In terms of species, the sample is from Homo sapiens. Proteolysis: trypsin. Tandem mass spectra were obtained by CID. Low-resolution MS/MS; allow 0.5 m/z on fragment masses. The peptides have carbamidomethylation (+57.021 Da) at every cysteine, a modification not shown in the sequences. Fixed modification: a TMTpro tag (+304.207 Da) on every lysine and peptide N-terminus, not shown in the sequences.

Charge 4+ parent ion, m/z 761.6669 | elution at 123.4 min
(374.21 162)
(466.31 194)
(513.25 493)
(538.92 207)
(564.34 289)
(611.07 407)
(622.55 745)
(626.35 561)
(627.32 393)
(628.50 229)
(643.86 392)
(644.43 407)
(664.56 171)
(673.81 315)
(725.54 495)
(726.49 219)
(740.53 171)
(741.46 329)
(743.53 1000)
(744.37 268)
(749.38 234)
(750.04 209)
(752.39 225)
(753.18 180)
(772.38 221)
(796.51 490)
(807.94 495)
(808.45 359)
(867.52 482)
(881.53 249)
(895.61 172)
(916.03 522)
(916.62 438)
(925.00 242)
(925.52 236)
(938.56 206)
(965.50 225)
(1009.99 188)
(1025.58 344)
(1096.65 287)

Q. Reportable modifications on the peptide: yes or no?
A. No, there is none to report.

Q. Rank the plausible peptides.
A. KNFESLSEAFSVASAAAVLSHNR, probability 0.99

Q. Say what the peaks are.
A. y4 = 513.25, b4 2+ = 564.34, y18 3+ = 611.07, y5 = 626.35, b6 2+ = 664.56, y6 = 725.54, y6 isotope = 726.49, b8 2+ = 772.38, y7 = 796.51, b9 2+ = 807.94, y8 = 867.52, b10 2+ = 881.53, b11 2+ = 925.00, y9 = 938.56, b12-H2O 2+ = 965.50, b13 2+ = 1009.99, y10 = 1025.58, y11 = 1096.65

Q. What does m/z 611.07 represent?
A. It is y18 3+ at m/z 611.07: the last 18 residues (LSEAFSVASAAAVLSHNR), charge 3+.

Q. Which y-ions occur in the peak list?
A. y4, y5, y6, y7, y8, y9, y10, y11 and y18.

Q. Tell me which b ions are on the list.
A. b4, b6, b8, b9, b10, b11 and b13.